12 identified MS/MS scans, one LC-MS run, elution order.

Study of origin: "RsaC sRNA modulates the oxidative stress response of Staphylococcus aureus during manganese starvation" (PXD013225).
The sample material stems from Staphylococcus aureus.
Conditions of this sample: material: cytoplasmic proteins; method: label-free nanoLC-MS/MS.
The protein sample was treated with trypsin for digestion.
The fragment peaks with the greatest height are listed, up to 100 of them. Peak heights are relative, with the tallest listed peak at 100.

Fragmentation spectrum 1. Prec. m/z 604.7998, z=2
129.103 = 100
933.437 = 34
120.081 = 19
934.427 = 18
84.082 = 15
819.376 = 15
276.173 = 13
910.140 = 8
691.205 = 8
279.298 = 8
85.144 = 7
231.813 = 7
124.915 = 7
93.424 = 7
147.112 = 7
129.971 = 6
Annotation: 147.112 -> y1 +K, 819.376 -> y7, 933.437 -> y8 +N, 276.173 -> b2 +FK, 129.103 -> y1-H2O, 84.082 -> Imm-K-NH3, 120.081 -> Imm-F
Candidate sequences:
1. FKNSDNEQVK (prob. 0.90)
Modified residues: none
Elemental formula: C51H81N15O19
Cleavages seen: 3 of 9
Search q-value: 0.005
Measured neutral mass: 1207.585 Da
Residues whose order the peaks leave open: F1-K2, S4-V9

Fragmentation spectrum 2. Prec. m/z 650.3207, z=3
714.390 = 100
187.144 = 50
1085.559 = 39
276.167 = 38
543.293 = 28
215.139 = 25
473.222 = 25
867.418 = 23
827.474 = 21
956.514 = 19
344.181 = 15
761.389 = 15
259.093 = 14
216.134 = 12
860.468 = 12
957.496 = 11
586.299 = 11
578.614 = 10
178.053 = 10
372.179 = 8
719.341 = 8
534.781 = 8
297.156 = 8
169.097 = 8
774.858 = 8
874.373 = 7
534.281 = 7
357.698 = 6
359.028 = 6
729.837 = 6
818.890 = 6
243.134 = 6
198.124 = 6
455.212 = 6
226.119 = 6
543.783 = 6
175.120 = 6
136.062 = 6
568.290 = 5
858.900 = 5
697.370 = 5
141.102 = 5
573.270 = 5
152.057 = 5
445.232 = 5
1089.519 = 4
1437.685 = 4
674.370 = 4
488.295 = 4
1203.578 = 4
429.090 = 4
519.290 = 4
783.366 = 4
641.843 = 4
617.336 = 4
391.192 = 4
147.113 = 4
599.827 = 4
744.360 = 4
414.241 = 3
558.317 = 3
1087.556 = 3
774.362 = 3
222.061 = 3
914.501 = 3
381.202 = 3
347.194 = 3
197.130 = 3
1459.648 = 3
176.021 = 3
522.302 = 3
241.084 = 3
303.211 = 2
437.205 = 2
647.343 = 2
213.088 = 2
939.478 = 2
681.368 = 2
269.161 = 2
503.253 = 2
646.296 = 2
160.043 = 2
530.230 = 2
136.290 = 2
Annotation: 175.120 -> y1 +R, 276.167 -> y2 +T, 391.192 -> y3 +D, 519.290 -> y4 +K, 647.343 -> y5 +Q, 761.389 -> y6 +N, 381.202 -> y6^2, 860.468 -> y7 +V, 1089.519 -> y9 +ND, 1203.578 -> y10 +N, 1437.685 -> y12 +SF, 719.341 -> y12^2, 783.366 -> y13^2 +Q, 818.890 -> y14^2 +A, 867.418 -> y15^2 +P, 578.614 -> y15^3, 216.134 -> b2 +SK, 744.360 -> y6-NH3, 774.362 -> y13-H2O^2, 774.858 -> y13-NH3^2, 858.900 -> y15-NH3^2, 198.124 -> b2-H2O, 297.156 -> int PAQ
Candidate sequences:
1. SKPAQSFNNDVNQKDTR (prob. 0.99)
Modified residues: none
Elemental formula: C80H129N27O30
Cleavages seen: 13 of 16
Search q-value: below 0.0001
Measured neutral mass: 1947.940 Da
Residues whose order the peaks leave open: S1-K2, S6-F7, N9-D10
Likely interfering peptide: TLEELPENARK (2+, m/z 650.35): 147.113 -> y1, 215.139 -> b2, 344.181 -> b3, 473.222 -> b4, 488.295 -> y4, 617.336 -> y5, 714.390 -> y6, 827.474 -> y7, 956.514 -> y8, 1085.559 -> y9

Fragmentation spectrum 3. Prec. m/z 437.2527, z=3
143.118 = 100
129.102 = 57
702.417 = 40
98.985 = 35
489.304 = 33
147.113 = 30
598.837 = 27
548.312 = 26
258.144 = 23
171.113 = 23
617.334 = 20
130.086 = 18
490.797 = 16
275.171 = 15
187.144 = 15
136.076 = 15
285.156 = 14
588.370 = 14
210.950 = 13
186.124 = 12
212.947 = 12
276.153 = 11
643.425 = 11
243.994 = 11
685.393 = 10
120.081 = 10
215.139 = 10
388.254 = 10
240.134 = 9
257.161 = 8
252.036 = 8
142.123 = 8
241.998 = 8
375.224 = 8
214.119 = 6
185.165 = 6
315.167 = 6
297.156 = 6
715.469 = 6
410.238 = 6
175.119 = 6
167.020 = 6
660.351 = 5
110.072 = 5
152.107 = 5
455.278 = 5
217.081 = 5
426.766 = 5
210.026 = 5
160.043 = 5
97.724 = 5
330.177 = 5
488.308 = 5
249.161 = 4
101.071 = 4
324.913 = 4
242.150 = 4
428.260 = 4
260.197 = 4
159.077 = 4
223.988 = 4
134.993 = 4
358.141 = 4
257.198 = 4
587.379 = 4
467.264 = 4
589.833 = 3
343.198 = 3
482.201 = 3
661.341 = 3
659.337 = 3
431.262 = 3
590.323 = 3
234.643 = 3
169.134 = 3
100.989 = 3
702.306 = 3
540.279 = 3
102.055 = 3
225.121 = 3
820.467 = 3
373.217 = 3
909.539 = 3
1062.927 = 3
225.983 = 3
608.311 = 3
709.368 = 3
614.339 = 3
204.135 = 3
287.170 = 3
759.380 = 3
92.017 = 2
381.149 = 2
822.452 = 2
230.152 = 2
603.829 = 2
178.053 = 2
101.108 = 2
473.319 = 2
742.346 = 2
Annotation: 147.113 -> y1 +K, 276.153 -> y2 +E, 375.224 -> y3 +V, 488.308 -> y4 +I, 587.379 -> y5 +V, 715.469 -> y6 +K, 426.766 -> y7^2 +H, 909.539 -> y8 +G, 455.278 -> y8^2, 490.797 -> y9^2 +A, 548.312 -> y10^2 +D, 598.837 -> y11^2 +T, 215.139 -> b2 +LT, 822.452 -> b8, 129.102 -> y1-H2O, 130.086 -> y1-NH3, 258.144 -> y2-H2O, 589.833 -> y11-H2O^2, 590.323 -> y11-NH3^2, 187.144 -> a2, 381.149 -> int DAGH, 101.108 -> Imm-K, 102.055 -> Imm-E, 110.072 -> Imm-H
Candidate sequences:
1. LTDAGHKVIVEK (prob. 0.99)
Modified residues: none
Elemental formula: C58H100N16O18
Cleavages seen: 11 of 11
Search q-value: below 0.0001
Measured neutral mass: 1308.736 Da
Residues whose order the peaks leave open: none
Likely interfering peptide: GLNVTIQK (2+, m/z 436.76): 171.113 -> b2, 275.171 -> y2, 285.156 -> b3, 388.254 -> y3, 489.304 -> y4, 588.370 -> y5, 702.417 -> y6

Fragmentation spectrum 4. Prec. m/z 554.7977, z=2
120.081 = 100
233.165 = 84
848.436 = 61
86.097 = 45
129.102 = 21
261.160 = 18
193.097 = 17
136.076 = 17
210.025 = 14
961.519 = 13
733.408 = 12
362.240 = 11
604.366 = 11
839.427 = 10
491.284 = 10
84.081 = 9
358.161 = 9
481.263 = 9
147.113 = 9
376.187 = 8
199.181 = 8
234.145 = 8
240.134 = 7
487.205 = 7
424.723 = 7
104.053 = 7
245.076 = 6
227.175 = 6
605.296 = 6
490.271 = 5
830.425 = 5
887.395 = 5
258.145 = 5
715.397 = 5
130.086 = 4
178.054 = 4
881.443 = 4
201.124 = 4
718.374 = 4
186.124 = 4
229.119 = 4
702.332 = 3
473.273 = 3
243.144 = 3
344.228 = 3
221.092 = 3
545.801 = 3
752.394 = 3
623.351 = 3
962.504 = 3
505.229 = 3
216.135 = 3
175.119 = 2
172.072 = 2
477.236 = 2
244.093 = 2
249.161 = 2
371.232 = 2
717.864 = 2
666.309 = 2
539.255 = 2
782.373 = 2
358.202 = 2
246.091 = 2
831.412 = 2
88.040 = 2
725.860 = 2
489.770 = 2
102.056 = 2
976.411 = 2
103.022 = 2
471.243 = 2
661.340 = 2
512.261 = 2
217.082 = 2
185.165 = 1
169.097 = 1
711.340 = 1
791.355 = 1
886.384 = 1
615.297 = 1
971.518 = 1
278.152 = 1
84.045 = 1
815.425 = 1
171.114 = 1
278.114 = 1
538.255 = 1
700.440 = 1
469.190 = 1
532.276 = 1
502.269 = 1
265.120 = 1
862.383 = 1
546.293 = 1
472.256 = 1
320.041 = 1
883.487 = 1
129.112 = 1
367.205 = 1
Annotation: 147.113 -> y1 +K, 234.145 -> y2 +S, 362.240 -> y3 +K, 491.284 -> y4 +E, 604.366 -> y5 +L, 733.408 -> y6 +E, 367.205 -> y6^2, 848.436 -> y7 +D, 424.723 -> y7^2, 961.519 -> y8 +L, 481.263 -> y8^2, 261.160 -> b2 +FL, 376.187 -> b3 +D, 505.229 -> b4 +E, 129.102 -> y1-H2O, 130.086 -> y1-NH3, 216.135 -> y2-H2O, 344.228 -> y3-H2O, 473.273 -> y4-H2O, 715.397 -> y6-H2O, 358.202 -> y6-H2O^2, 830.425 -> y7-H2O, 831.412 -> y7-NH3, 472.256 -> y8-H2O^2, 233.165 -> a2, 477.236 -> a4, 201.124 -> int LD-CO, 217.082 -> int DE-CO, 229.119 -> int LD, 240.134 -> int EK-H2O, 245.076 -> int DE, 258.145 -> int EK, 358.161 -> int LDE, 371.232 -> int LEK, 471.243 -> int LDEL, 487.205 -> int DELE, 84.045 -> Imm-E-H2O, 84.081 -> Imm-K-NH3, 86.097 -> Imm-L/I, 88.040 -> Imm-D, 102.056 -> Imm-E, 120.081 -> Imm-F
Candidate sequences:
1. FLDELEKSK (prob. 0.99)
Modified residues: none
Elemental formula: C50H81N11O17
Cleavages seen: 8 of 8
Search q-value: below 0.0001
Measured neutral mass: 1107.581 Da
Residues whose order the peaks leave open: none

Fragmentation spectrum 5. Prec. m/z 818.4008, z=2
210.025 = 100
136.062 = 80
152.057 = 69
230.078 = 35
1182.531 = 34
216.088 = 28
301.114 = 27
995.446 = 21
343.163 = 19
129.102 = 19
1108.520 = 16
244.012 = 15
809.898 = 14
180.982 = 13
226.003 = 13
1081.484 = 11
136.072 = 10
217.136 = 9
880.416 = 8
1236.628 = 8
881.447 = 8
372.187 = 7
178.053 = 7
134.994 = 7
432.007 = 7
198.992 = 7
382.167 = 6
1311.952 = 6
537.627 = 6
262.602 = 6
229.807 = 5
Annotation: 880.416 -> y7, 995.446 -> y8 +D, 1108.520 -> y9 +I, 1236.628 -> y10 +K, 301.114 -> b3 +AND, 382.167 -> b4-H2O, 809.898 -> parent-NH3^2
Candidate sequences:
1. ANDVKIDGNQFVC[Carbamidomethyl]R (prob. 0.90)
Modified residues: carbamidomethylation on C13
Elemental formula: C68H110N22O23S
Cleavages seen: 5 of 13
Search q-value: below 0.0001
Measured neutral mass: 1634.787 Da
Residues whose order the peaks leave open: A1-D3, G8-R14

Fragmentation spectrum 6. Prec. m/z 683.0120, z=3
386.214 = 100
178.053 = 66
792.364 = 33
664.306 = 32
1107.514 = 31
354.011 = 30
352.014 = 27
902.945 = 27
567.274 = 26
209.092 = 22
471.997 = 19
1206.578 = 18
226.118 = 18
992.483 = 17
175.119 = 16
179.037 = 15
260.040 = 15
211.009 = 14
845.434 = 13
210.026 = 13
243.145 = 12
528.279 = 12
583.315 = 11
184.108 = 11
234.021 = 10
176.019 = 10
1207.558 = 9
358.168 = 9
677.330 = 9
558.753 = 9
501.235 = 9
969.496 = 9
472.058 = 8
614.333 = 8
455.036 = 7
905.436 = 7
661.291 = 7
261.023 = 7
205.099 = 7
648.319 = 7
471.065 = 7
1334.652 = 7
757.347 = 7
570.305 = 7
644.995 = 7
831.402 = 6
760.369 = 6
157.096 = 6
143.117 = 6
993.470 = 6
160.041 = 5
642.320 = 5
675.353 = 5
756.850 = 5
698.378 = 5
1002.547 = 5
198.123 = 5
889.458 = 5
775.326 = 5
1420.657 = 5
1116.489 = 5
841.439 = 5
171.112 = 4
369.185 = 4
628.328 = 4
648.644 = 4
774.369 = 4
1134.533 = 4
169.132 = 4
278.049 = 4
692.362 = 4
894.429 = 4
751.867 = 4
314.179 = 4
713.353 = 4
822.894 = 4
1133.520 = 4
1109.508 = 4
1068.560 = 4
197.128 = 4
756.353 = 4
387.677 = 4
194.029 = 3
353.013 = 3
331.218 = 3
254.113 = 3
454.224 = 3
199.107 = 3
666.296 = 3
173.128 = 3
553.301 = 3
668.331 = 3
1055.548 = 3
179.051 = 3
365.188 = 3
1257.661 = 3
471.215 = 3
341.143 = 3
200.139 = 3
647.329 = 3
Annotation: 175.119 -> y1 +R, 386.214 -> y3 +PN, 501.235 -> y4 +D, 664.306 -> y5 +Y, 792.364 -> y6 +Q, 905.436 -> y7 +I, 992.483 -> y8 +S, 1107.514 -> y9 +D, 1206.578 -> y10 +V, 1334.652 -> y11 +K, 760.369 -> y13^2 +NA, 845.434 -> y15^2 +GI, 902.945 -> y16^2 +D, 644.995 -> y17^3 +K, 243.145 -> b2 +NK, 358.168 -> b3 +D, 528.279 -> b5 +GI, 642.320 -> b6 +N, 713.353 -> b7 +A, 841.439 -> b8 +K, 1055.548 -> b10 +VD, 628.328 -> b12^2 +SI, 692.362 -> b13^2 +Q, 831.402 -> b15^2 +YD, 369.185 -> y3-NH3, 775.326 -> y6-NH3, 387.677 -> y6-H2O^2, 751.867 -> y13-NH3^2, 894.429 -> y16-NH3^2, 226.118 -> b2-NH3, 341.143 -> b3-NH3, 822.894 -> b15-NH3^2, 677.330 -> parent-NH3^3, 143.117 -> int GI-CO, 171.112 -> int GI, 200.139 -> int AK
Candidate sequences:
1. NKDGINAKVDSIQYDPNR (prob. 0.99)
Modified residues: none
Elemental formula: C86H139N27O31
Cleavages seen: 15 of 17
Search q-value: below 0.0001
Measured neutral mass: 2046.014 Da
Residues whose order the peaks leave open: G4-I5, P16-N17

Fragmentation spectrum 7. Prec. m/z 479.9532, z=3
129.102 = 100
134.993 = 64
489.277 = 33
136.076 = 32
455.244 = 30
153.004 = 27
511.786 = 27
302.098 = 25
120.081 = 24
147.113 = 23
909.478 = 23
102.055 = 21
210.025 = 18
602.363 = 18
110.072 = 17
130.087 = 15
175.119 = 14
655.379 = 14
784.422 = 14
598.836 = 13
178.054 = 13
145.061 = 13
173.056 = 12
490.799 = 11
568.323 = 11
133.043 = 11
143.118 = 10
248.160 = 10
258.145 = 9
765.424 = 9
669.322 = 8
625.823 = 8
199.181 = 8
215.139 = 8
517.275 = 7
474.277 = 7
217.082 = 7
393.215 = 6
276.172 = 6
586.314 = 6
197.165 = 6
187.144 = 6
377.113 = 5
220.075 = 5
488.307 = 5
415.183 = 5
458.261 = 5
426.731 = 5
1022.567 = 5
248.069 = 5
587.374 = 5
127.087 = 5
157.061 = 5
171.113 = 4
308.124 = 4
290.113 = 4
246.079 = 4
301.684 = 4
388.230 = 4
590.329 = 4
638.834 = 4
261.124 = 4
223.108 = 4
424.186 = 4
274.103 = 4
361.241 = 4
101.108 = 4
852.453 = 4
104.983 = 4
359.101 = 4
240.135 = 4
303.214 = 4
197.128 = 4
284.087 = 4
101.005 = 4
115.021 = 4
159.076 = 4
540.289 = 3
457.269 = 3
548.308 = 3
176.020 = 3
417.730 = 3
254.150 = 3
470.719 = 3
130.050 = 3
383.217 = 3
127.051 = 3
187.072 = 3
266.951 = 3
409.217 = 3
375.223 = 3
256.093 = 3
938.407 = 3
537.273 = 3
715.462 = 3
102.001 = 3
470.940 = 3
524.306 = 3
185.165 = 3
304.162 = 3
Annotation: 147.113 -> y1 +K, 375.223 -> y3 +VE, 488.307 -> y4 +I, 587.374 -> y5 +V, 715.462 -> y6 +K, 490.799 -> y9^2 +AGH, 548.308 -> y10^2 +D, 598.836 -> y11^2 +T, 655.379 -> y12^2 +L, 458.261 -> b4, 586.314 -> b6 +AG, 129.102 -> y1-H2O, 130.087 -> y1-NH3, 258.145 -> y2-H2O, 590.329 -> y11-NH3^2, 417.730 -> b8-NH3^2, 101.108 -> a1, 474.277 -> parent-NH3^3, 102.055 -> Imm-E, 110.072 -> Imm-H
Candidate sequences:
1. KLTDAGHKVIVEK (prob. 0.99)
Modified residues: none
Elemental formula: C64H112N18O19
Cleavages seen: 10 of 12
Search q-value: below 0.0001
Measured neutral mass: 1436.838 Da
Residues whose order the peaks leave open: A5-G6, V11-E12
Likely interfering peptide: C[Carbamidomethyl]SEFKPYYLTK (3+, m/z 479.24): 248.069 -> b2, 248.160 -> y2, 361.241 -> y3, 377.113 -> b3, 524.306 -> y4, 784.422 -> y6

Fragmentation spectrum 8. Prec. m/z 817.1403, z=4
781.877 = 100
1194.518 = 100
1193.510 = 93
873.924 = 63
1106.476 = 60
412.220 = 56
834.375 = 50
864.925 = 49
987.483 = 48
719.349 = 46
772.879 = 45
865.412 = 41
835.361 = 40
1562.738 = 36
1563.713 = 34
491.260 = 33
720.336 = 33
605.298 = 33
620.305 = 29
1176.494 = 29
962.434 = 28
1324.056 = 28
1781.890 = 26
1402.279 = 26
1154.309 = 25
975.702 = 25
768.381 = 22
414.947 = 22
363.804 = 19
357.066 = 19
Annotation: 491.260 -> y4, 605.298 -> y5 +N, 719.349 -> y6 +N, 834.375 -> y7 +D, 962.434 -> y8 +Q, 1106.476 -> y10 +GS, 1193.510 -> y11 +S, 1562.738 -> b15, 781.877 -> b15^2, 873.924 -> b17^2 +PS, 987.483 -> b19^2 +IN, 1176.494 -> y11-NH3, 772.879 -> b15-H2O^2, 864.925 -> b17-H2O^2, 865.412 -> b17-NH3^2, 412.220 -> int PSIN, 1194.518 -> y11+i
Candidate sequences:
1. DGEDFKRPSSVSGSIPSINVSGSQDNNTTNR (prob. 0.90)
Modified residues: none
Elemental formula: C132H213N43O54
Cleavages seen: 10 of 30
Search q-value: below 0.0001
Measured neutral mass: 3264.532 Da
Residues whose order the peaks leave open: D1-I15, P16-S17, I18-N19, G22-S23, T28-R31

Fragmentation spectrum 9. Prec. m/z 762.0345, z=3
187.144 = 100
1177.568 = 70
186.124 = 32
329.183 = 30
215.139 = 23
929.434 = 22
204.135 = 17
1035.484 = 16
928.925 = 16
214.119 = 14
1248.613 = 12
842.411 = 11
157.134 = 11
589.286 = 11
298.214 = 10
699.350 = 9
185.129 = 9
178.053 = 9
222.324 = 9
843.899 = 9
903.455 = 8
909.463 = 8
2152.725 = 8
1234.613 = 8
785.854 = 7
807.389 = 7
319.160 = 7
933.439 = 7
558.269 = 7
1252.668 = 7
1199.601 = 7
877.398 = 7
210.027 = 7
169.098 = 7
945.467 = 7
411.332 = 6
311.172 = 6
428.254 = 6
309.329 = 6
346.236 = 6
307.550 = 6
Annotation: 204.135 -> y2 +GK, 319.160 -> y3 +D, 699.350 -> y6 +HDK, 933.439 -> y8 +SF, 1177.568 -> y10 +PF, 589.286 -> y10^2, 1248.613 -> y11 +A, 928.925 -> y17^2, 1035.484 -> y19^2 +NV, 215.139 -> b2 +TI, 329.183 -> b3 +N, 428.254 -> b4 +V, 186.124 -> y2-H2O, 311.172 -> b3-H2O, 187.144 -> a2, 169.098 -> int AP, 214.119 -> int NV, 929.434 -> y17^2+i
Candidate sequences:
1. TINVGTEGTYAPFSFHDKDGK (prob. 0.90)
Modified residues: none
Elemental formula: C102H150N26O34
Cleavages seen: 9 of 20
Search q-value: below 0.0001
Measured neutral mass: 2283.082 Da
Residues whose order the peaks leave open: T1-I2, G5-Y10, P12-F13, S14-F15, H16-K18, G20-K21

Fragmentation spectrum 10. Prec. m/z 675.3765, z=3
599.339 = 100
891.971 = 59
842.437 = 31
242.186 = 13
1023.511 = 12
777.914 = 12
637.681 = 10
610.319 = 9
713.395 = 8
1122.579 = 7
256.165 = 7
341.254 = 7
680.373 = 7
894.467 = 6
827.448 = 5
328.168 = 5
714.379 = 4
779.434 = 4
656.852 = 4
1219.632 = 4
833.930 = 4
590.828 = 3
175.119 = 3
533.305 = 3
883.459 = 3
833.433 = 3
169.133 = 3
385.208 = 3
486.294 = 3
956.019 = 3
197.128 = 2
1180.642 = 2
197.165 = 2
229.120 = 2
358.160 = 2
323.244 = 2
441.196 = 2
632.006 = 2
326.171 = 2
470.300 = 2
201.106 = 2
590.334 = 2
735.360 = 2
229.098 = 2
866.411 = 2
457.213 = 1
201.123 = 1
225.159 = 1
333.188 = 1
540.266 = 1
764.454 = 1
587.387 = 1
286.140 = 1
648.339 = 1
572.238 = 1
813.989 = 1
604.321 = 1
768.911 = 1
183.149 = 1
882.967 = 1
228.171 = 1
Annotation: 175.119 -> y1 +R, 587.387 -> y5, 486.294 -> y8^2 +NNR, 656.852 -> y11^2 +DPE, 713.395 -> y12^2 +L, 777.914 -> y13^2 +E, 842.437 -> y14^2 +E, 891.971 -> y15^2 +V, 956.019 -> y16^2 +K, 637.681 -> y16^3, 242.186 -> b2 +IK, 341.254 -> b3 +V, 470.300 -> b4 +E, 599.339 -> b5 +E, 827.448 -> b7 +LD, 768.911 -> b13^2, 1180.642 -> y10-NH3, 590.334 -> y10-H2O^2, 590.828 -> y10-NH3^2, 648.339 -> y11-NH3^2, 833.433 -> y14-H2O^2, 833.930 -> y14-NH3^2, 882.967 -> y15-H2O^2, 883.459 -> y15-NH3^2, 225.159 -> b2-NH3, 323.244 -> b3-H2O, 201.123 -> int LS, 228.171 -> int KV, 229.120 -> int VE, 326.171 -> int LDP, 358.160 -> int VEE
Candidate sequences:
1. IKVEELDPENNRVILSR (prob. 0.99)
Modified residues: none
Elemental formula: C87H150N26O29
Cleavages seen: 11 of 16
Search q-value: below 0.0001
Measured neutral mass: 2023.108 Da
Residues whose order the peaks leave open: P8-E9, N10-R12, I14-S16

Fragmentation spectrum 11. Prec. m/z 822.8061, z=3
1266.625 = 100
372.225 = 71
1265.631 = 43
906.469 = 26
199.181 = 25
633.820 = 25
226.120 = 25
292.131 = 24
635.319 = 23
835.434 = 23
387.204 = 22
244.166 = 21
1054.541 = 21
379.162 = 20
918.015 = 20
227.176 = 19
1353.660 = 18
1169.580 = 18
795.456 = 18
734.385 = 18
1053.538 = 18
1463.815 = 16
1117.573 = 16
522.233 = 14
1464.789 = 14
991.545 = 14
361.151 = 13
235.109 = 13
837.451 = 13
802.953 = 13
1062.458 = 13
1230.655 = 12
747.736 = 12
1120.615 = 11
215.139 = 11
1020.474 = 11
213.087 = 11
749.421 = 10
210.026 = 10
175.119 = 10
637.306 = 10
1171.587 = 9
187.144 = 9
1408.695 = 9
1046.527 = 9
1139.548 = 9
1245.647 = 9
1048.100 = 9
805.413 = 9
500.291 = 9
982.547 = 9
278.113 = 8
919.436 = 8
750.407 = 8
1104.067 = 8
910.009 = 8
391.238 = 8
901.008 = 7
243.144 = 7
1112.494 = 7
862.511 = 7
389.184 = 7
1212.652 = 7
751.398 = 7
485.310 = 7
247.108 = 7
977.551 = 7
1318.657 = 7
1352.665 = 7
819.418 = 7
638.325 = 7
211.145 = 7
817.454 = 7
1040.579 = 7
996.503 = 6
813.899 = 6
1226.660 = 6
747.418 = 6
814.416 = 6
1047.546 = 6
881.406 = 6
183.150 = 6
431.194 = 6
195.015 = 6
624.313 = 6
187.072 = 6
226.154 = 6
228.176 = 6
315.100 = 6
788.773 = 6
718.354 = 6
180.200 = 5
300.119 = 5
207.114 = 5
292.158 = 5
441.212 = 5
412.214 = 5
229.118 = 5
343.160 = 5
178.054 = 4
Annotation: 372.225 -> y3 +PQK, 485.310 -> y4 +I, 749.421 -> y6 +TY, 862.511 -> y7 +I, 500.291 -> y8^2 +H, 918.015 -> y15^2, 1120.615 -> y18^2 +YNK, 747.418 -> y18^3, 227.176 -> b2 +LL, 802.953 -> b13^2, 910.009 -> b15^2 +IT, 991.545 -> b16^2 +Y, 1048.100 -> b17^2 +I, 982.547 -> y8-NH3, 901.008 -> b15-H2O^2, 199.181 -> a2
Candidate sequences:
1. LLYNKPIQQQLQHITYIPQK (prob. 0.90)
Modified residues: none
Elemental formula: C115H184N30O30
Cleavages seen: 8 of 19
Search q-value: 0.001
Measured neutral mass: 2465.396 Da
Residues whose order the peaks leave open: Y3-K5, P6-Q12, P18-K20

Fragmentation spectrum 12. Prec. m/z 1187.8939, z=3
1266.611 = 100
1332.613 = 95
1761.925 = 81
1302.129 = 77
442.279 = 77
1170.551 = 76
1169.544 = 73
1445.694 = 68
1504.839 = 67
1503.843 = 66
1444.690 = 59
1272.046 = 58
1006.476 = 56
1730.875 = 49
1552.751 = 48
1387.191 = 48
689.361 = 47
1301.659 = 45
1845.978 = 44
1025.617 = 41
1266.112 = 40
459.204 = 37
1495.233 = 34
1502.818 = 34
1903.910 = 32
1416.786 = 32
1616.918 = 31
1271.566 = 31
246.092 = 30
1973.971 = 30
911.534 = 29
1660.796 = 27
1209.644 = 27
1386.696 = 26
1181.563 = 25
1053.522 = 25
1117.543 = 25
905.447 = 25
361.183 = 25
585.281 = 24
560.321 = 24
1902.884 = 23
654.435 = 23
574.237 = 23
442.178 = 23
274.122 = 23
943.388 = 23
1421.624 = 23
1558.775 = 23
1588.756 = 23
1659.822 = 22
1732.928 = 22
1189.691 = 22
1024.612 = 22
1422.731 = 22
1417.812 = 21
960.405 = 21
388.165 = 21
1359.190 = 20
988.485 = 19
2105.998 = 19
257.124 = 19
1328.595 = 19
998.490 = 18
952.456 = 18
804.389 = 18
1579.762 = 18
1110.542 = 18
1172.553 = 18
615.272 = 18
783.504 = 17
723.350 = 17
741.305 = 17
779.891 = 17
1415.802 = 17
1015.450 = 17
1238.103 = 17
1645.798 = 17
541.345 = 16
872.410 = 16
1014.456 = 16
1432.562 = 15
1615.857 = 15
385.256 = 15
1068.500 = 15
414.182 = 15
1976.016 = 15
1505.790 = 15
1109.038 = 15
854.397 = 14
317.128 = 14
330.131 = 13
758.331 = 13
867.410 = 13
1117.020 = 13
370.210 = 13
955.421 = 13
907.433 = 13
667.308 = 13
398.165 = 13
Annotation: 361.183 -> y3 +EGR, 560.321 -> y5 +AK, 689.361 -> y6 +E, 804.389 -> y7 +D, 905.447 -> y8 +T, 1006.476 -> y9 +T, 1169.544 -> y10 +Y, 585.281 -> y10^2, 1332.613 -> y11 +Y, 1445.694 -> y12 +L, 723.350 -> y12^2, 1558.775 -> y13 +L, 779.891 -> y13^2, 1659.822 -> y14 +T, 1730.875 -> y15 +A, 1902.884 -> y17 +GD, 1973.971 -> y18 +A, 1117.020 -> y20^2 +QM, 1266.112 -> y23^2 +GLQ, 1386.696 -> y26^2 +GLA, 274.122 -> b3 +AAM, 388.165 -> b4 +N, 459.204 -> b5 +A, 574.237 -> b6 +D, 960.405 -> b10, 988.485 -> y9-H2O, 1172.553 -> y21-NH3^2, 442.178 -> b5-NH3, 943.388 -> b10-NH3, 317.128 -> int AMN, 370.210 -> int LQQ, 1170.551 -> y10+i, 1266.611 -> y23^2+i, 1387.191 -> y26^2+i
Candidate sequences:
1. AAMNADTDGLAGLQQMAGDATLLYYTTDEAKEGR (prob. 0.90)
Modified residues: none
Elemental formula: C149H237N41O56S2
Cleavages seen: 22 of 33
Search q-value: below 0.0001
Measured neutral mass: 3560.660 Da
Residues whose order the peaks leave open: A1-M3, T7-D8, G9-L10, G12-Q14, Q15-M16, G18-D19, A30-K31, E32-R34
Likely interfering peptide: SIAEENNLSDLYLEQLVGPLR (2+, m/z 1187.12): 385.256 -> y3, 442.279 -> y4, 541.345 -> y5, 654.435 -> y6, 758.331 -> b7, 911.534 -> y8, 1024.612 -> y9, 1415.802 -> y12, 1502.818 -> y13